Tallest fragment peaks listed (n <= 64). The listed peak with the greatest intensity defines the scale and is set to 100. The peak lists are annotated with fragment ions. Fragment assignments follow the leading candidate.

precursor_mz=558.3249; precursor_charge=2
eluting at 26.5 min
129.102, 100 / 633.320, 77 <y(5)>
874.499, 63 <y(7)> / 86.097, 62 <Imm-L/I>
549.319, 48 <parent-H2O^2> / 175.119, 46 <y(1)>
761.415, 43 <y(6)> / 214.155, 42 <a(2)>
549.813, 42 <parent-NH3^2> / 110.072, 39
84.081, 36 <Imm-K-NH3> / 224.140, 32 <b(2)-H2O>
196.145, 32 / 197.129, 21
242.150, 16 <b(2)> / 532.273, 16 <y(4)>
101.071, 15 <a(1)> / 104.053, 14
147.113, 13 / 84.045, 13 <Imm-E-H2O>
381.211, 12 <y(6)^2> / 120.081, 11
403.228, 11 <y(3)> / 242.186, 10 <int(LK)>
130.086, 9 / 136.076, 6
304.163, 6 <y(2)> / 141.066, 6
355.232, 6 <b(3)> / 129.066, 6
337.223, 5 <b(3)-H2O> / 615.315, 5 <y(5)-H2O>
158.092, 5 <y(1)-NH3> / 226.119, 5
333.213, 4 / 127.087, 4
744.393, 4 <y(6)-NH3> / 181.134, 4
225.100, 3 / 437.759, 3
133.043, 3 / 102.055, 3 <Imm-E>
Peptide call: QLLKTEVER (99%)
Modified residues: none
Molecular formula: C48H86N14O16
Backbone bonds with an ion: 7 of 8
Species: Dreissena polymorpha
Order not fixed by the main ion series: Q1-L2

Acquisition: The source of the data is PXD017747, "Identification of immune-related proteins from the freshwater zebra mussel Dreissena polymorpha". Derived from Dreissena polymorpha. Enzyme used for proteolysis: trypsin. Recorded on Q Exactive HF.